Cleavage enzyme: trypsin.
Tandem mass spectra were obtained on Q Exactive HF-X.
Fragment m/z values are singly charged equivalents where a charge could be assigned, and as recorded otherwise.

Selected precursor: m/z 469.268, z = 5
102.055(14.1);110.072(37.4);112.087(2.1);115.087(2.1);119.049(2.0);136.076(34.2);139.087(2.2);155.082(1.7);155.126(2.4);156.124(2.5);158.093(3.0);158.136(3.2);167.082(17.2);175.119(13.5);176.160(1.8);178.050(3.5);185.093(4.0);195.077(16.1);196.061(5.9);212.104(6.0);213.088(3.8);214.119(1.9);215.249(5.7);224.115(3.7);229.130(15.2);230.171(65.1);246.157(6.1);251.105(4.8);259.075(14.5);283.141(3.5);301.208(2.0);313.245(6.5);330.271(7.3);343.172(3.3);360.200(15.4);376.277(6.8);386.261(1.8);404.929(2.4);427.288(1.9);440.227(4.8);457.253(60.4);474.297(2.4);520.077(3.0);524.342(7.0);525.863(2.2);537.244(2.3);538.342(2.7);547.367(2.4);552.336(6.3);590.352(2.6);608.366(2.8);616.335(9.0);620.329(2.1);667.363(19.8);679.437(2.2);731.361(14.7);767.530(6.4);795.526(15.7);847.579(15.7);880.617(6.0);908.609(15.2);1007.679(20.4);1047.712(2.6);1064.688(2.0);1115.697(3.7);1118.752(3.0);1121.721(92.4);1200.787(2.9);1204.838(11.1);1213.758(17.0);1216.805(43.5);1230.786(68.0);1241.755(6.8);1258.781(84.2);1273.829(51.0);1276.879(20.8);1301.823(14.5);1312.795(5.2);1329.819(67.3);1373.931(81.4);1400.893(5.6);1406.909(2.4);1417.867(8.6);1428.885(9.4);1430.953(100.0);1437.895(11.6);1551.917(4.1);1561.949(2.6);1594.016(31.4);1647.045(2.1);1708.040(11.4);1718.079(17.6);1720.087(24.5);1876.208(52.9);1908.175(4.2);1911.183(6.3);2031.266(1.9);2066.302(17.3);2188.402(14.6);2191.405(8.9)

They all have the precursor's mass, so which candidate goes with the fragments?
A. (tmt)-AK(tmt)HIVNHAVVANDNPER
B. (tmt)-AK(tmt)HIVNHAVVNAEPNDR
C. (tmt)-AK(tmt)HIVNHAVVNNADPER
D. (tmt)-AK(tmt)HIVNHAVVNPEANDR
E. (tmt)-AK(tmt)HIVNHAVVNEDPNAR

Final answer: E, (tmt)-AK(tmt)HIVNHAVVNEDPNAR.

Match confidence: firm, 99%
Interpreted peaks: 1121.721 is b6; 1258.781 is b7; 1230.786 is a7; 1329.819 is b8; 230.171 is cleaved tag; 457.253 is y4; 110.072 is H immonium; 1007.679 is b5; 795.526 is b3; 360.200 is y3; 229.130 is y4++; 908.609 is b4; 1301.823 is a8; 102.055 is E immonium; 175.119 is y1; 1428.885 is b9; 1241.755 is b7-NH3; 767.530 is a3; 246.157 is y2; 880.617 is a4; 1400.893 is a9; 1312.795 is b8-NH3; 440.227 is y4-NH3; 283.141 is internal-PNA; 343.172 is y3-NH3; 158.093 is y1-NH3; 112.087 is R-NH3 immonium; 301.208 is b1